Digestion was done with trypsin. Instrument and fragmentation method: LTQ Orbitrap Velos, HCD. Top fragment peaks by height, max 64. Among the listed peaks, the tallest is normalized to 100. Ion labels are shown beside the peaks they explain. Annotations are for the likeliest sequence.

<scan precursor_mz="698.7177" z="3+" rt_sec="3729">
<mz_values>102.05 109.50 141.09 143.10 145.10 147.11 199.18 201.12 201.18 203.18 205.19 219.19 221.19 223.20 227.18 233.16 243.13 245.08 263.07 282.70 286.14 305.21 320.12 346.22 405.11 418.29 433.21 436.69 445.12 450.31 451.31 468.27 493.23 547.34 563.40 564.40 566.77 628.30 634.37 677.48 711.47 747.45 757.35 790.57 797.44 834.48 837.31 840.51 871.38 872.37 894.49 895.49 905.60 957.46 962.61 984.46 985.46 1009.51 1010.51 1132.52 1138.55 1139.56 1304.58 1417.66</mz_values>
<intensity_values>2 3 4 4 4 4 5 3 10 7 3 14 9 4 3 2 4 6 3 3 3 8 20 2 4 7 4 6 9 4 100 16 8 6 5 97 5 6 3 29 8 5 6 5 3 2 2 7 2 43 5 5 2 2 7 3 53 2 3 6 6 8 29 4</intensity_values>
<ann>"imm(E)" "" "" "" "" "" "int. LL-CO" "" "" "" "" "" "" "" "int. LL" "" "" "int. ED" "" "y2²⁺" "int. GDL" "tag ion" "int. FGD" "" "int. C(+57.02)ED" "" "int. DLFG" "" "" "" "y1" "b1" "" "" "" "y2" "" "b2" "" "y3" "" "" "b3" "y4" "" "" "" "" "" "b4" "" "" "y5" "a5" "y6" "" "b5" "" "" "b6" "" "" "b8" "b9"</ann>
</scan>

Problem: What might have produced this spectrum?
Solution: (+304.21)-YC(+57.02)EDLFGDLLLK(+304.21), probability 99%
Another precursor seems to contribute: (+304.21)-IESLM(+15.99)DEIEFLK(+304.21) (3+), giving b2 547.34, b3 634.37, y3 711.47, b4 747.45, y4 840.51, b5 894.49, b6 1009.51, b7 1138.55